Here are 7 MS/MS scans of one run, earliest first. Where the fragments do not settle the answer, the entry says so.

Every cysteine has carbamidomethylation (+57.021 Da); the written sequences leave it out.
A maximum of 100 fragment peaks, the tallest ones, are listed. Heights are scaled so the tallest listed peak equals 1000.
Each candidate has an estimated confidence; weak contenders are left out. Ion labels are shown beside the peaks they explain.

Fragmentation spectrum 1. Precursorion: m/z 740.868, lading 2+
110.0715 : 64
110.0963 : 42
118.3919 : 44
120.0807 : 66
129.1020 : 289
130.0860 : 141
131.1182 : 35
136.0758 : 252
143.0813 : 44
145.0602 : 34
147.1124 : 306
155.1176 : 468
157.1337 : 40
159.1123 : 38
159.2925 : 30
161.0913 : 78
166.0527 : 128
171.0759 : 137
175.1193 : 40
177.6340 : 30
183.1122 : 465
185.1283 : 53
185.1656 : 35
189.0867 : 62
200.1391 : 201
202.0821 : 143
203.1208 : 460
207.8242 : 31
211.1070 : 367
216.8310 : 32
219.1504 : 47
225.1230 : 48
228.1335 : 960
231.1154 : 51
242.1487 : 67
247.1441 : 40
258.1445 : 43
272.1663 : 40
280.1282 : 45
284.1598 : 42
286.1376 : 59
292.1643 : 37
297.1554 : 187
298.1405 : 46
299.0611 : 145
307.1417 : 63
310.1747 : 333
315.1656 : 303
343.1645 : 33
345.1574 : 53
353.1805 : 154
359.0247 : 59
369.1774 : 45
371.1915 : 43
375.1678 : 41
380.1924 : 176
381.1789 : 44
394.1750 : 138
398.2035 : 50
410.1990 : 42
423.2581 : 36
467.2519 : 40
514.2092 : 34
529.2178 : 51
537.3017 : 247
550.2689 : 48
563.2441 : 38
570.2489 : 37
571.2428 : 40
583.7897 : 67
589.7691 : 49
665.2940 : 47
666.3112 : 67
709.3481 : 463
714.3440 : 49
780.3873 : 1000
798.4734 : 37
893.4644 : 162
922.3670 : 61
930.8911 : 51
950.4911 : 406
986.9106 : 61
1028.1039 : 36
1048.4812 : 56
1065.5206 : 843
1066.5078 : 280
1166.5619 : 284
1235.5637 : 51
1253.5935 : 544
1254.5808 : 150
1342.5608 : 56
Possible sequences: no peptide assigned

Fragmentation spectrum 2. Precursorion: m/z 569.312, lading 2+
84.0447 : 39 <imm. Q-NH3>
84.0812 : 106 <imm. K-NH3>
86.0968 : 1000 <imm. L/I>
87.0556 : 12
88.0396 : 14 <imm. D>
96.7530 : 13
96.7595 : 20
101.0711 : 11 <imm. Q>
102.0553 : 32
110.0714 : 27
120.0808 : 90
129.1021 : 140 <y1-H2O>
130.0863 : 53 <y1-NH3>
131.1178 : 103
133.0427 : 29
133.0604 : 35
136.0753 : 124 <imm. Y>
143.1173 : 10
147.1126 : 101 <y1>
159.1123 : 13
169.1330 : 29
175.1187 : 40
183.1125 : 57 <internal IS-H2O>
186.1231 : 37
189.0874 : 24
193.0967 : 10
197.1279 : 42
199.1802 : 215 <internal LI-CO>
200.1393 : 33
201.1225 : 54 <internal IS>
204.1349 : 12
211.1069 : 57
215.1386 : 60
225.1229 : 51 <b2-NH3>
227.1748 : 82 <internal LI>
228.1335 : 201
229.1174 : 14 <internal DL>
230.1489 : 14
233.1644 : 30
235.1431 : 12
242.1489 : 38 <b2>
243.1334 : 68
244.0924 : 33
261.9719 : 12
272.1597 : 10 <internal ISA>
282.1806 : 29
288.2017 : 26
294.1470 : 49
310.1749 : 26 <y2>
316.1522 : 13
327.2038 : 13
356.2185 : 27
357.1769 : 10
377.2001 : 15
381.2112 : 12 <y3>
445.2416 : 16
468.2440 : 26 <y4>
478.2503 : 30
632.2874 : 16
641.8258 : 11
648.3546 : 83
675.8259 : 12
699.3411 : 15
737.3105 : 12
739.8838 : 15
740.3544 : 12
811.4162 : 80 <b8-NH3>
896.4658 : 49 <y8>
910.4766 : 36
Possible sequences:
#1 LQSDLISAYK: 70%
#2 something unlisted: 30%

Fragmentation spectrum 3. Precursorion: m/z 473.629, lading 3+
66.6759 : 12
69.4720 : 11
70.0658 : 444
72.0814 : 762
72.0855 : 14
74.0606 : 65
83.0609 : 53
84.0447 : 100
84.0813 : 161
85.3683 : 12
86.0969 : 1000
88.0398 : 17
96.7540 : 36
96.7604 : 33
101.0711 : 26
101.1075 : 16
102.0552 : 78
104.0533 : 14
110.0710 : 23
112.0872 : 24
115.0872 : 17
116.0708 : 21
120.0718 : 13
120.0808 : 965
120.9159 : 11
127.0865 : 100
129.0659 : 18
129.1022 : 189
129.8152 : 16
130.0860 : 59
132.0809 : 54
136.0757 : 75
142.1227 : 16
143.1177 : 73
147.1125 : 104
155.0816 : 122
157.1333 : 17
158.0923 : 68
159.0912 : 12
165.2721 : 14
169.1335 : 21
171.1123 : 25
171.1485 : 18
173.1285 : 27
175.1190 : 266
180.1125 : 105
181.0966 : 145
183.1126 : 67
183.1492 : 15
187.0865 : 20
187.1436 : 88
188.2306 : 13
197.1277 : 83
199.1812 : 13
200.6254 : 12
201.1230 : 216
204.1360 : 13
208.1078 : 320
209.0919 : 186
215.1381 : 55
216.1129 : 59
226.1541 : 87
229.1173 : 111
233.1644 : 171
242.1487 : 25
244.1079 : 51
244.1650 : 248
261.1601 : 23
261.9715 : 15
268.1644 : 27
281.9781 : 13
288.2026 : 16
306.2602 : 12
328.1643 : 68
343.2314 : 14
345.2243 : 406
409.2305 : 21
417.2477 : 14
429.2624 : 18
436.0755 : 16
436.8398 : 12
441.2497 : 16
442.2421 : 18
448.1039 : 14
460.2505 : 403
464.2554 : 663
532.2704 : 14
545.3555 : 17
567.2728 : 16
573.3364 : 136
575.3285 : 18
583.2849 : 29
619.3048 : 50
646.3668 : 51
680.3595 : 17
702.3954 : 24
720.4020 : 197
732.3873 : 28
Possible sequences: no peptide assigned

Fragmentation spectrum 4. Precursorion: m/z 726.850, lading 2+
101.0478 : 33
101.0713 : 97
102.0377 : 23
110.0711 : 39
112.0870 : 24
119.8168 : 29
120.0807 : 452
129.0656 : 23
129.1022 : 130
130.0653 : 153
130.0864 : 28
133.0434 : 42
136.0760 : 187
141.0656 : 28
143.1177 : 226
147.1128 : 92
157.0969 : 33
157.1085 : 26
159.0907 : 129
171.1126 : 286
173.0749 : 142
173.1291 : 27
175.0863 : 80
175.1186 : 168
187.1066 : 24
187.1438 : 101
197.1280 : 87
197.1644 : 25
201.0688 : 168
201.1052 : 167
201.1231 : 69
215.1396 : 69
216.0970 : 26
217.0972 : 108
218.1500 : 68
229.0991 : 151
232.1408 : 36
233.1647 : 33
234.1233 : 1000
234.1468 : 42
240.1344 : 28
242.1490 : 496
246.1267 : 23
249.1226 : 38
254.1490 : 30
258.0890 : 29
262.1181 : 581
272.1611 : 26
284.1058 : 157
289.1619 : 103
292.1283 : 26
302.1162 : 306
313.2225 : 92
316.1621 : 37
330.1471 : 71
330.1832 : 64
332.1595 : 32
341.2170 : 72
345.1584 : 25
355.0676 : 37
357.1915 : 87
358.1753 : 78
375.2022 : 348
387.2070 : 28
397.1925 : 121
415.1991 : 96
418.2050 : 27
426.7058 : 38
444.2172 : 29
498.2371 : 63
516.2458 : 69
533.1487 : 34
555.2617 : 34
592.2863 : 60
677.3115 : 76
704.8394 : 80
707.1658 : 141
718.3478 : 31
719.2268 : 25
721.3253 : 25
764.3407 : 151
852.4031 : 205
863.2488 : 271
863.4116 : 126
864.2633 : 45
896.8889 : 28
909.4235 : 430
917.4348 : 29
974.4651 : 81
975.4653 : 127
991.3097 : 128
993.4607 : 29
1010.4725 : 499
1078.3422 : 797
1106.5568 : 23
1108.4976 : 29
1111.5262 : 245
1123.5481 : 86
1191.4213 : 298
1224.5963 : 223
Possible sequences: no peptide assigned
Seems to contain ions of: GLAVTFVSSQEDAK, 2+, precursor 726.38. Ions: y1 (147.1128) | b2 (171.1126) | y2 (218.1500) | b3 (242.1490) | b4 (341.2170) | y6 (677.3115) | y7 (764.3407) | y8 (863.4116) | y9 (1010.4725) | y10 (1111.5262)

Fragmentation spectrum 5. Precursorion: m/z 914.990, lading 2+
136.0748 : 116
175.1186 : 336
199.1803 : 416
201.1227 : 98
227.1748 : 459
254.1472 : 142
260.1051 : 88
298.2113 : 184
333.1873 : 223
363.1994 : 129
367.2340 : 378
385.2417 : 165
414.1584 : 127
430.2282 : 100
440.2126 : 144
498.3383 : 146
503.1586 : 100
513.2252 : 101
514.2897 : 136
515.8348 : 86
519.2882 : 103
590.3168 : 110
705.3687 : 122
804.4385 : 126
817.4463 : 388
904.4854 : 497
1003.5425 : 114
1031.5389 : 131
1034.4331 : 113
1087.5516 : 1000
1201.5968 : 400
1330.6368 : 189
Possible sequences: no reliable match

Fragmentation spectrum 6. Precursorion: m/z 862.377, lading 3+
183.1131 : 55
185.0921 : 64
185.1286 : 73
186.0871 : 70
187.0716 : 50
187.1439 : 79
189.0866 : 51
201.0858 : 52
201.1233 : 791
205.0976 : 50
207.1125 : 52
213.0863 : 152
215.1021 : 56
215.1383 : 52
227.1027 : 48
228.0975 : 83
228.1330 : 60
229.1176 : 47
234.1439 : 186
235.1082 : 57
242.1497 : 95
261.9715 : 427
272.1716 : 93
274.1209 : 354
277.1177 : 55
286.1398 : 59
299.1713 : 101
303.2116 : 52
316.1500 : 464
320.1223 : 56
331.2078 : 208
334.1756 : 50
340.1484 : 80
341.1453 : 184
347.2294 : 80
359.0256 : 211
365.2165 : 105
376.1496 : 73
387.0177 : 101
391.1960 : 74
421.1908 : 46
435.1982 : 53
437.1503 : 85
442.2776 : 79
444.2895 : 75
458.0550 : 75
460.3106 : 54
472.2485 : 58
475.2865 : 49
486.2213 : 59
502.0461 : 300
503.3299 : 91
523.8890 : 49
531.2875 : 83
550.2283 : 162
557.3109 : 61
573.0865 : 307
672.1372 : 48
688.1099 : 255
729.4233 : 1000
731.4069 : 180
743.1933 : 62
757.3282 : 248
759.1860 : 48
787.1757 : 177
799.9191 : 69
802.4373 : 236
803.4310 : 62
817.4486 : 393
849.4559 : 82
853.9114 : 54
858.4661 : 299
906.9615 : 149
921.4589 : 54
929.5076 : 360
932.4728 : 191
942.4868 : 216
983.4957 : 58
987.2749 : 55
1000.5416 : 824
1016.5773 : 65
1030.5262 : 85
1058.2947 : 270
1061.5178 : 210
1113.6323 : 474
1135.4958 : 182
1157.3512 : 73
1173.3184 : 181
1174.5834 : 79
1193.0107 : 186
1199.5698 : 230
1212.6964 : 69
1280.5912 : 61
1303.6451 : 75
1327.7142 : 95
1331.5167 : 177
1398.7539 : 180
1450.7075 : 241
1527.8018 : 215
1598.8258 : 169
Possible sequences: unassigned

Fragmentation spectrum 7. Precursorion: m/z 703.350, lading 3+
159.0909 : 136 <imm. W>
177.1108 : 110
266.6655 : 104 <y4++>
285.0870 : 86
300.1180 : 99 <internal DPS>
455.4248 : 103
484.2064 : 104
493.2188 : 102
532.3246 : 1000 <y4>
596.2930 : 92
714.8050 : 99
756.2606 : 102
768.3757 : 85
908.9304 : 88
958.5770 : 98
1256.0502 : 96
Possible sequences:
#1 WDGDPSDTTLFDLIPFLR: 60%
#2 something unlisted: 40%

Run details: Material from Trichoplax sp. H2 was analysed. Conditions of this sample: material: whole animals. Proteins were cut into peptides with trypsin. Instrument: Q Exactive (fragmentation by HCD).